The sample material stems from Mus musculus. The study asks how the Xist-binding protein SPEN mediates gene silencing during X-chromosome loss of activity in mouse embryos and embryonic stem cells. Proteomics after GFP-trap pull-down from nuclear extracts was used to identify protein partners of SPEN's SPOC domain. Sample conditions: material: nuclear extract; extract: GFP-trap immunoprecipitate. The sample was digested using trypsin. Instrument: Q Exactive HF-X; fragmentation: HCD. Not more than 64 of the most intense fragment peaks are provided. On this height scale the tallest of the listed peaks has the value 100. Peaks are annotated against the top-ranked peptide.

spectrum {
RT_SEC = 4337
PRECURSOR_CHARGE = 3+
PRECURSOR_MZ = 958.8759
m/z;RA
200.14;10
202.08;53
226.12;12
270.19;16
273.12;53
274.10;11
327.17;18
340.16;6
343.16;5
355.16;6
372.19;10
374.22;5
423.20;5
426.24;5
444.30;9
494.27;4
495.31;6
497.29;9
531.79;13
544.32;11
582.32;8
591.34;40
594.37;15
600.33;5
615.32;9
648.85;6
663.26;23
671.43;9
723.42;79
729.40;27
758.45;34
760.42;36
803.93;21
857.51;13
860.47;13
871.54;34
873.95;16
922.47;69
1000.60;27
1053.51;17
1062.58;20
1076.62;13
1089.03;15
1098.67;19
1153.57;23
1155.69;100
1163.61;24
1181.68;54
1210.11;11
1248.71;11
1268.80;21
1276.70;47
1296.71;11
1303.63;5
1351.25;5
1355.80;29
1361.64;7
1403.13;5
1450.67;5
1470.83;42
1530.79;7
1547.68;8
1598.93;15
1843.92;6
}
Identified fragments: 671.43 -> y6+, 758.45 -> y7+, 871.54 -> y8+, 1098.67 -> y10+, 1155.69 -> y11+, 1355.80 -> y13+, 1470.83 -> y14+, 1598.93 -> y15+, 1076.62 -> y21++, 270.19 -> b2+, 495.31 -> b4+, 594.37 -> b5+, 723.42 -> b6+, 1062.58 -> b10+, 531.79 -> b10++, 1163.61 -> b11+, 582.32 -> b11++, 1276.70 -> b12+, 760.42 -> b14++, 803.93 -> b15++, 860.47 -> b16++, 1181.68 -> y23-H2O++, 1351.25 -> y26-NH3++, 1248.71 -> a12+, 202.08 -> int(SN), 226.12 -> int(PQ), 340.16 -> int(PGNA), 372.19 -> int(SNLG)
Call: RLPQVEPGNATLKDSLGVQLSNLGIVR, probability 99%
PTMs: none
Molecular formula: C125H216N38O39
Precursor mass error: -1.0 ppm
Intensity explained: 58%
Source protein: Breast cancer type 1 susceptibility protein homolog (Brca1, P48754)
Protein positions: 136-162
Organism: Mus musculus